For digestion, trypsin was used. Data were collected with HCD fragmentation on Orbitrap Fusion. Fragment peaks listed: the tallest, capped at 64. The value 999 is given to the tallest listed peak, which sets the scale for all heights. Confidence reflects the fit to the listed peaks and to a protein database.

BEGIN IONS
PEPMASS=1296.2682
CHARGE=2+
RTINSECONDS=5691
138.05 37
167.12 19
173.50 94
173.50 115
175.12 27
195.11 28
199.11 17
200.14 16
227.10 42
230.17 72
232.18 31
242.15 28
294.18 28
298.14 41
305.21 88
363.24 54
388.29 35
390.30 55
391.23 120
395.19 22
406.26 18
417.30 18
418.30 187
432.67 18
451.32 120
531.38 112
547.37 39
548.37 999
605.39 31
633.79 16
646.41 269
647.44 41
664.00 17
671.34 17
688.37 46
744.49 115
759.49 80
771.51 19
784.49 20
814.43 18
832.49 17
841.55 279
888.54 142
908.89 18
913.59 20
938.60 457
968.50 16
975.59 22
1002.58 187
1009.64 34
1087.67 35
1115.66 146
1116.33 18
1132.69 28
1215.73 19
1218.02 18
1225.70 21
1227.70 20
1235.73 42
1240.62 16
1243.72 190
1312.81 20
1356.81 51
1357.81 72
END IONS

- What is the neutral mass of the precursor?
  The m/z less the proton mass (1.00728), all multiplied by 2, is 2590.522 Da.

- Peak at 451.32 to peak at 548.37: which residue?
  The interval measures 97.05 and matches proline (P), residue mass 97.05.

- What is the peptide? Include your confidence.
    (tmtpro)-LLDLENIQIPEAPPPVPK(tmtpro) - secure

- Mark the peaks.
  167.12 internal PP-CO; 195.11 internal PP; 199.11 internal PE-CO; 227.10 internal PE; 242.15 internal IQ; 294.18 internal PPV; 298.14 internal PEA; 305.21 tag ion; 390.30 a1; 391.23 internal PPPV; 395.19 internal PEAP; 418.30 b1; 451.32 y1; 531.38 b2; 548.37 y2; 646.41 b3; 647.44 y3; 744.49 y4; 759.49 b4; 841.55 y5; 888.54 b5; 938.60 y6; 1002.58 b6; 1009.64 y7; 1087.67 a7; 1115.66 b7; 1215.73 a8; 1225.70 b8-H2O; 1235.73 y9; 1243.72 b8; 1356.81 b9; 1357.81 b9 isotope

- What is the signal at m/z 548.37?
  m/z: 548.37 | Ion: y2 | Description: the last 2 residues (PK), charge 1+

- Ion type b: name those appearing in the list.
  b1, b2, b3, b4, b5, b6, b7, b8 and b9.

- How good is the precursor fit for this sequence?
  The expected m/z is 1296.2688, making the error -0.5 ppm.